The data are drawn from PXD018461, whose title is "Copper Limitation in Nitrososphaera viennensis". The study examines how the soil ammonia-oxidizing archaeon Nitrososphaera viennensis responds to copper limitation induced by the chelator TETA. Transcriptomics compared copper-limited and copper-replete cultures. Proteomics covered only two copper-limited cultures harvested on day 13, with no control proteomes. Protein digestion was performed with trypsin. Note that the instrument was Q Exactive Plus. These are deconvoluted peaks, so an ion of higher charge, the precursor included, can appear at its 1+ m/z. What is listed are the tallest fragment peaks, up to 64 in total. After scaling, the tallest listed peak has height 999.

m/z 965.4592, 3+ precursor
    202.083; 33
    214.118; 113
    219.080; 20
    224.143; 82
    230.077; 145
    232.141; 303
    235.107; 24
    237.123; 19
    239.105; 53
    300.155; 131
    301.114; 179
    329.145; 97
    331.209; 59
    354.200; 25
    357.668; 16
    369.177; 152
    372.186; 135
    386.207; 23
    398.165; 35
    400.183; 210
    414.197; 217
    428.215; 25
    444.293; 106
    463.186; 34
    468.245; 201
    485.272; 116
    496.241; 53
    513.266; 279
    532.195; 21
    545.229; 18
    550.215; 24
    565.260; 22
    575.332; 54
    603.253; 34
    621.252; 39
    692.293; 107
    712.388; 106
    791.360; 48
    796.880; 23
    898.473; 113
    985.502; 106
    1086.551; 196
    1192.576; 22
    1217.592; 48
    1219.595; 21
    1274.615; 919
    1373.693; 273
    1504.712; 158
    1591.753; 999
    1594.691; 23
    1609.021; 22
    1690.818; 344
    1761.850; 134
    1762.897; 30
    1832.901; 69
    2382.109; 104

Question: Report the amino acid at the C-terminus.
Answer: R, that is, arginine.

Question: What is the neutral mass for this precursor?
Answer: 2893.356 Da, i.e. (m/z − 1.00728) × 3.

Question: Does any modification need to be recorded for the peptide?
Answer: None.

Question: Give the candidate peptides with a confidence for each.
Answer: {"IADNVSFEDAAAVSMVGMTSWHMLVGR": "near certain"}

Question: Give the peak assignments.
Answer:
| m/z | ion |
|---|---|
| 232.14 | y2 |
| 331.21 | y3 |
| 444.29 | y4 |
| 575.33 | y5 |
| 712.39 | y6 |
| 898.47 | y7 |
| 985.50 | y8 |
| 1086.55 | y9 |
| 1217.59 | y10 |
| 1274.62 | y11 |
| 1373.69 | y12 |
| 1504.71 | y13 |
| 1591.75 | y14 |
| 1690.82 | y15 |
| 1761.85 | y16 |
| 1832.90 | y17 |
| 2382.11 | y22 |
| 300.16 | b3 |
| 414.20 | b4 |
| 513.27 | b5 |
| 496.24 | b5-NH3 |
| 485.27 | a5 |
| 202.08 | int DN-CO |
| 214.12 | int NV |
| 219.08 | int SM |
| 230.08 | int DN |
| 235.11 | int SF |
| 301.11 | int ADN |
| 329.15 | int DNV |
| 400.18 | int ADNV |
| 463.19 | int FEDA |

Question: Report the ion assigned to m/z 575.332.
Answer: m/z 575.332 is y5: the last 5 residues (MLVGR), charge 1+.